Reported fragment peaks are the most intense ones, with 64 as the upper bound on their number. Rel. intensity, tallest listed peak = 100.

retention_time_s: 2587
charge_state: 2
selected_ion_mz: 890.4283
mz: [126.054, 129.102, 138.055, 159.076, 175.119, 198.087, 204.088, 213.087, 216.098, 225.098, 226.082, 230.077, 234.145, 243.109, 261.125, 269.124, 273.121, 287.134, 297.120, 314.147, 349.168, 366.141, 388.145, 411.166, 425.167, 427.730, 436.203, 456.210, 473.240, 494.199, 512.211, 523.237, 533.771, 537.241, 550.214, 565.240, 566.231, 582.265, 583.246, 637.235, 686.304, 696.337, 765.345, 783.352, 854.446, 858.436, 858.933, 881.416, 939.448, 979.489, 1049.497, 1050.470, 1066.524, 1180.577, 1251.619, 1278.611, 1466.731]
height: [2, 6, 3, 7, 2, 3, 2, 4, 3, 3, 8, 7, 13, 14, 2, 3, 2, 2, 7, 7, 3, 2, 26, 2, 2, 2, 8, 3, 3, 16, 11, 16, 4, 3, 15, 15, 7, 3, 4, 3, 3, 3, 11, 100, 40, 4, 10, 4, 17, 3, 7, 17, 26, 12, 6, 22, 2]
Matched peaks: y2 (234.145), y3 (349.168), y4 (436.203), y5 (523.237), y6 (686.304), y7 (783.352), y9 (939.448), y11 (1180.577), y12 (1251.619), y14 (1466.731), b2 (243.109), b3 (314.147), y1-H2O (129.102), y7-H2O (765.345), y10-H2O (1049.497), y10-NH3 (1050.470), b2-H2O (225.098), b2-NH3 (226.082), b3-NH3 (297.120), b4-NH3 (411.166), b5-NH3 (512.211), b6-H2O (582.265), b6-NH3 (583.246), b7-NH3 (696.337), b10-H2O (979.489), precursor-H2O++ (881.416), internal NT-H2O (198.087), internal NT (216.098), internal PY (261.125), internal ANT-H2O (269.124), internal ANT (287.134), internal PYSSD (550.214)
Rank 1: QNANTAIQGVPYSSDSK
Est. probability: 99%
Molecular formula: C74H118N22O29 | Theoretical neutral mass: 1778.8435 Da | Matched intensity: 60% | Cleavages seen: 11 of 16 | Taxon: Dreissena polymorpha | Order not shown by the fragments: Q1-N2, N4-T5, I7-Q8, G9-V10, S16-K17

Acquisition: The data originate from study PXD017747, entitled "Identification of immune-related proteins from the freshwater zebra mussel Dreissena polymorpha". Sample species: Dreissena polymorpha. The digestion used trypsin. For these measurements the instrument was Q Exactive HF.